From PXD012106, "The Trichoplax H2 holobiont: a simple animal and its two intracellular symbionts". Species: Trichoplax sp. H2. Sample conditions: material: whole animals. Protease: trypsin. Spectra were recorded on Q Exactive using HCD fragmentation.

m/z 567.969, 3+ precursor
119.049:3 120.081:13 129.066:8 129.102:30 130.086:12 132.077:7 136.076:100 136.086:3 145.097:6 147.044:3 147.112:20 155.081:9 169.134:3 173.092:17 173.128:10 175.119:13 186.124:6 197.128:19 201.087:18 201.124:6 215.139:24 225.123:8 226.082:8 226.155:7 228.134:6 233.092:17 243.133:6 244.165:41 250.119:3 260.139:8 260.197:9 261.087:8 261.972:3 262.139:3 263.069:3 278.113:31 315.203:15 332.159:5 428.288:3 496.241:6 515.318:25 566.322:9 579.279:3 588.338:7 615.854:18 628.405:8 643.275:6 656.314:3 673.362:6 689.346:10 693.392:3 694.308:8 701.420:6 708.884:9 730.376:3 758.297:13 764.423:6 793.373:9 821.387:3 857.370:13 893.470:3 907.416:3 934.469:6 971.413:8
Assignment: ELENTKEETISIAPK, 0.99
Modified residues: none | Neutral mass: 1700.885 Da | Order not fixed by the main ion series: E1-L2, E3-T9
Assigned peaks: 129.102 [y1-18], 130.086 [y1-17], 147.112 [y1], 215.139 [a2], 225.123 [b2-18], 226.155 [y2-18], 243.133 [b2], 244.165 [y2], 315.203 [y3], 428.288 [y4], 515.318 [y5], 628.405 [y6], 730.376 [y13^2+]